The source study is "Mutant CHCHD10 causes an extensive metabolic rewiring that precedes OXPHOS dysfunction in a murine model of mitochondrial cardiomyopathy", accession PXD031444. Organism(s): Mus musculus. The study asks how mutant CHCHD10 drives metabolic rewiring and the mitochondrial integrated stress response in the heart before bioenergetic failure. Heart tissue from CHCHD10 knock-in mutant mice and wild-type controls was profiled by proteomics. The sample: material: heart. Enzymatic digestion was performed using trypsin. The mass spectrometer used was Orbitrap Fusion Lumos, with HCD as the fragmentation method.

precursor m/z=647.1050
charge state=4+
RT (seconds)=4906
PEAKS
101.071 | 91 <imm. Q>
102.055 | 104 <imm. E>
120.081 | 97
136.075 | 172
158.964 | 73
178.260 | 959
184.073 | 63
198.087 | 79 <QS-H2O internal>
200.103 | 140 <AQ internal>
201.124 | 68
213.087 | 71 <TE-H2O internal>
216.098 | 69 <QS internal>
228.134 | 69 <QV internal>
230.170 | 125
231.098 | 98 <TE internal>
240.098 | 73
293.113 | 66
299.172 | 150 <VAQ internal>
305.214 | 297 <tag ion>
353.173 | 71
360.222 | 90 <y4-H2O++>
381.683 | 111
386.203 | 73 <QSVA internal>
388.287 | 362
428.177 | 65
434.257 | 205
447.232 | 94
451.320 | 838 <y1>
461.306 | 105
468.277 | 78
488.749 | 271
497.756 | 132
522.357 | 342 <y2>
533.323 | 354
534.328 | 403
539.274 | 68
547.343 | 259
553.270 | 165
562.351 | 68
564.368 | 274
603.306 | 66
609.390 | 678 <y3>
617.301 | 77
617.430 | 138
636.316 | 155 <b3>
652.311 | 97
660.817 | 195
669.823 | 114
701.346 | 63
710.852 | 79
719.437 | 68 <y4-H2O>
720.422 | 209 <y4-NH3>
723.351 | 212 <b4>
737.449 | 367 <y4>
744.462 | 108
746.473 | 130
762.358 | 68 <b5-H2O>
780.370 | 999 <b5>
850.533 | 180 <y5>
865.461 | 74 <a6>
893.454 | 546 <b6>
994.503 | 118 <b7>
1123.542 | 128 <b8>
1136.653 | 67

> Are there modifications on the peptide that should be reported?
Yes, the following: a TMTpro tag on the N-terminus and a TMTpro tag on K19.

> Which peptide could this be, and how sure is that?
(tmtpro)-TDDSGLTEQSVAQVLQSAK(tmtpro)
Confidence: 0.99

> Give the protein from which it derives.
Coatomer subunit zeta-2 (Copz2, Q9JHH9), residues 178 to 196.

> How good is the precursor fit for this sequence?
With a calculated m/z of 647.1033, the error comes to +2.6 ppm.